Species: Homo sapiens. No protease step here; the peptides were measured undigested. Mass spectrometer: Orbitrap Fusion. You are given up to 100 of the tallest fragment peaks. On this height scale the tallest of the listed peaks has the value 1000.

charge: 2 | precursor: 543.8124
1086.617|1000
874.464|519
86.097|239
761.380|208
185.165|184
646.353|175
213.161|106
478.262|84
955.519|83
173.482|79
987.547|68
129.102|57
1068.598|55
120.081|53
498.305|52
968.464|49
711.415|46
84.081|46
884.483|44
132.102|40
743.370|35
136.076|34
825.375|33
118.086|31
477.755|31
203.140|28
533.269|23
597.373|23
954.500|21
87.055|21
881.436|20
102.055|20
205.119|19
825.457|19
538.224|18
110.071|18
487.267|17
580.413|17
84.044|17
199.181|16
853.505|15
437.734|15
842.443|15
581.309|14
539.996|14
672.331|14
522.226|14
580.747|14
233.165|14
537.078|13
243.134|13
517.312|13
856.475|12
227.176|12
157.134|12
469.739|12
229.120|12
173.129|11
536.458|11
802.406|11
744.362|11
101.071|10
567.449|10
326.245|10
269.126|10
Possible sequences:
#1 VLLDERSAAL [firm]
PTMs: none | Chemical formula: C47H83N13O16 | Mass error: +2.0 ppm | Cleavages seen: 7 of 9 | Organism: Homo sapiens | Precursor neutral mass: 1085.610 Da | Stretches of unproven order: R6-A8
Marked peaks:
84.04	imm. E-H2O
86.10	imm. L/I
102.06	imm. E
132.10	y1
185.17	a2
199.18	int. LL-CO
203.14	y2
213.16	b2
227.18	int. LL
229.12	int. LD
326.25	b3
437.73	y8²⁺
478.26	b9²⁺
517.31	y5
646.35	y6
743.37	y7-H2O
744.36	y7-NH3
761.38	y7
874.46	y8
884.48	b8
955.52	b9
987.55	y9
1086.62	precursor